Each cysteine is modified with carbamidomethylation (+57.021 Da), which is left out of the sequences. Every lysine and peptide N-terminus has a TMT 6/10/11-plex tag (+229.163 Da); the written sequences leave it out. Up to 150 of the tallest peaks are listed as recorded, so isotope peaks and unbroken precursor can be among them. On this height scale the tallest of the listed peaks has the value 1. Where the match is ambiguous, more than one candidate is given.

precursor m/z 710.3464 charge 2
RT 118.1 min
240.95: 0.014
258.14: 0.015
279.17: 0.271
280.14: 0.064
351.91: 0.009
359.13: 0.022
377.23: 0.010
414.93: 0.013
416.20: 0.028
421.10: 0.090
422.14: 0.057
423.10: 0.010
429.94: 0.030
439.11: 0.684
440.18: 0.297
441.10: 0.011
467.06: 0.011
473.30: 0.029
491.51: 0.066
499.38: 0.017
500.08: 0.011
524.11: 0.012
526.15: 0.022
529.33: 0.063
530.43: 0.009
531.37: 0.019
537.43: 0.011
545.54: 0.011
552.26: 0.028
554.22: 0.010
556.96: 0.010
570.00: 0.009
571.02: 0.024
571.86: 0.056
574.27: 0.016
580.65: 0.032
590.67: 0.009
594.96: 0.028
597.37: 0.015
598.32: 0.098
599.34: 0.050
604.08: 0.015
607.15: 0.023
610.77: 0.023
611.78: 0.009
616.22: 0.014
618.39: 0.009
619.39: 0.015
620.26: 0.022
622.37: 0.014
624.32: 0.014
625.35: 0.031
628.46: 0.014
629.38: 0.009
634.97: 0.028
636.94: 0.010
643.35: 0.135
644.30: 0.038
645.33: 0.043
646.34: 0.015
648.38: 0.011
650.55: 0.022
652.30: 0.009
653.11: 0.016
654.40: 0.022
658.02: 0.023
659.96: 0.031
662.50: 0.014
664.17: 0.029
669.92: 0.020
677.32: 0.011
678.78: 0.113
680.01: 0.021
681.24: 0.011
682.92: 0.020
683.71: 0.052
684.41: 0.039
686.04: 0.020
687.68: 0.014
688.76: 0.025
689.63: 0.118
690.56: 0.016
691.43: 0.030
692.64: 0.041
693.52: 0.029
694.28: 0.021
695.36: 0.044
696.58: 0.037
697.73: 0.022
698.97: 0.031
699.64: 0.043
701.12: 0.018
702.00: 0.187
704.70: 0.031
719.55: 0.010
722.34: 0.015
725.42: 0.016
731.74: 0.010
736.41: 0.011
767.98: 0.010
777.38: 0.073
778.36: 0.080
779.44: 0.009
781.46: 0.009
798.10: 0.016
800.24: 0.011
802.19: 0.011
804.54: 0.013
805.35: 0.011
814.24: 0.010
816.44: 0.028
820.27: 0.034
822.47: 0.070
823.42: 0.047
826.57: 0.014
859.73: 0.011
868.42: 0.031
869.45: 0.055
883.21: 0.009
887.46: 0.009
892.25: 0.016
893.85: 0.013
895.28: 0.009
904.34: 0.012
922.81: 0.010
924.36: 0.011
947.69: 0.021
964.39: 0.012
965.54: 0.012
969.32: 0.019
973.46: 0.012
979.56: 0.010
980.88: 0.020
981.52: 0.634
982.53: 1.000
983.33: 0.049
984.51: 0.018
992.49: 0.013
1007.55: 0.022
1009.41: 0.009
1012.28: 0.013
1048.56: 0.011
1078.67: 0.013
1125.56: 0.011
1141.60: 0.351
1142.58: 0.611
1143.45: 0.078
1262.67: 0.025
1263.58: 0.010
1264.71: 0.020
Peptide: GQNNPQICPY [near certain]
Modifications: only the fixed ones; Molecular formula: C58[13C]4H95N16[15N]O19S; Mass error: -2.3 ppm; Explained intensity: 32%; Bond coverage: 5 of 9; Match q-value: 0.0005; Observed mass: 1418.678 Da; Termini: one end was not made by the enzyme
What each peak is:
279.17  y2+
439.11  y3+
552.26  y4+
777.38  y6+
529.33  b3+
643.35  b4+
868.42  b6+
981.52  b7+
1141.60  b8+
421.10  y3-H2O+
625.35  b4-H2O+
530.43  b3+ isotope
644.30  b4+ isotope

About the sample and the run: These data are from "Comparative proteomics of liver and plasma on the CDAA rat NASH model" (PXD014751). Species: Rattus norvegicus. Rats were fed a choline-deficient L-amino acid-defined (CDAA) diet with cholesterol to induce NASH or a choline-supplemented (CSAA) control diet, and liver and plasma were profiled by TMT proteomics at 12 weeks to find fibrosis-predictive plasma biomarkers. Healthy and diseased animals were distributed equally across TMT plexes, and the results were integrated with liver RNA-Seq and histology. Experimental condition: strain: Han Wistar (RjHan:WI); time: 12 weeks on diet; diet: CDAA and CSAA animals mixed in one TMT plex. Proteins were digested with trypsin. Fragmentation by CID; spectra measured on Orbitrap Fusion Lumos. Expect fragment mass errors of up to 0.5 m/z.